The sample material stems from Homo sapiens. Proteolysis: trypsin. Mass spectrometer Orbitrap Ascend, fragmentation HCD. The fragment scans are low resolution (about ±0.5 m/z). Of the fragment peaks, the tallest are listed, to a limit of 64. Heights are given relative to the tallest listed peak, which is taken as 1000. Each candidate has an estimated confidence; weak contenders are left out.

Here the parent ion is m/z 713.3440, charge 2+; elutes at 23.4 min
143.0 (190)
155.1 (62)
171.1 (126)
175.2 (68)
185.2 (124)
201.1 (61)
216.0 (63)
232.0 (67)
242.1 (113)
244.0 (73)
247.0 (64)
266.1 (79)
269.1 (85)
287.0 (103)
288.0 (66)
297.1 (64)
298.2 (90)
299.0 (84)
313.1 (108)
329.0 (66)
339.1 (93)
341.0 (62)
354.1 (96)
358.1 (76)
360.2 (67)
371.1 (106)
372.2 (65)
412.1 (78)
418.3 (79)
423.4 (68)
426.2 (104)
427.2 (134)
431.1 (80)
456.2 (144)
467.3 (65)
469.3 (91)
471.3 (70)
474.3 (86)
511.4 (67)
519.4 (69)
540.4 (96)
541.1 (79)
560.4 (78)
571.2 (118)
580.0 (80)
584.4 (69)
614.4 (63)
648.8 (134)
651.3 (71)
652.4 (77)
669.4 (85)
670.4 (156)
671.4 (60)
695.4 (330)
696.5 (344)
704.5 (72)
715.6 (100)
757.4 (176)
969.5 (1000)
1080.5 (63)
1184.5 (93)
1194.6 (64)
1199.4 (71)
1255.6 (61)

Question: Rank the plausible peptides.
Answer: AVASQPDSVDAAER(+10.01)
How sure: secure, 99%

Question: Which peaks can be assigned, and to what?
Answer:
ion	m/z
y1 +R(+10.01)	185.2
y4 +AAE	456.2
y5 +D	571.2
y6 +V	670.4
y7 +S	757.4
y9 +PD	969.5
y11 +SQ	1184.5
y12 +A	1255.6
b2 +AV	171.1
b3 +A	242.1
y2-NH3	297.1
y10-NH3	1080.5
y10-H2O++	540.4
b7-H2O	651.3
a2	143.0
precursor-H2O++	704.5
y6 isotope	671.4

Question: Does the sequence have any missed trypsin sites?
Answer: Missed cleavages: none.

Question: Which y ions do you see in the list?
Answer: y1, y4, y5, y6, y7, y9, y11 and y12.